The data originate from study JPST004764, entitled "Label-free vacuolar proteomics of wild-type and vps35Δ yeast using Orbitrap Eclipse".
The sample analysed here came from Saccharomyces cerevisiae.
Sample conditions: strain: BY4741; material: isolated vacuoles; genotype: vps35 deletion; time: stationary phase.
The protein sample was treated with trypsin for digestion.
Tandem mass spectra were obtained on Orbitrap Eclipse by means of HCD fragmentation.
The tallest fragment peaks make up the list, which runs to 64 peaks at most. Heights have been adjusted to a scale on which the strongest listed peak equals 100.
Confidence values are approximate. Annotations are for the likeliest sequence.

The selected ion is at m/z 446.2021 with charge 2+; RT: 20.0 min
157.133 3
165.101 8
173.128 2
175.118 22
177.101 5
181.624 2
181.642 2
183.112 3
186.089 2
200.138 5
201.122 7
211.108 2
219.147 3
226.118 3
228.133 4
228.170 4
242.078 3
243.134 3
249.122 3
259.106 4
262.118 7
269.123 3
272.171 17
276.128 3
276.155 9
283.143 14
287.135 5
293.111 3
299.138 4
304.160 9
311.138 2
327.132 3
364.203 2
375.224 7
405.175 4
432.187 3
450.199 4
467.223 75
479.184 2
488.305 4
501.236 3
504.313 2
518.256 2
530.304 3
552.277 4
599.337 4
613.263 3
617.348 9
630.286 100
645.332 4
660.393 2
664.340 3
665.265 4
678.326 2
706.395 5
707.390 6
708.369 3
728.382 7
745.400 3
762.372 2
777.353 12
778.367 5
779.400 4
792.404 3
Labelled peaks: 175.118 = y1+; 262.118 = b3+; 283.143 = int FY-CO; 287.135 = y2-NH3+; 293.111 = int YE; 299.138 = int YY-CO; 304.160 = y2+; 311.138 = int FY; 327.132 = int YY; 450.199 = y3-NH3+; 467.223 = y3+; 613.263 = y4-NH3+; 630.286 = y4+; 777.353 = y5+
Potential peptides:
1. GGFYYER [99%]
Modifications: none
Monoisotopic mass: 890.3923 Da
Explained intensity: 57%
Bonds covered: 5 of 6
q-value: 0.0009
Order not shown by the fragments: none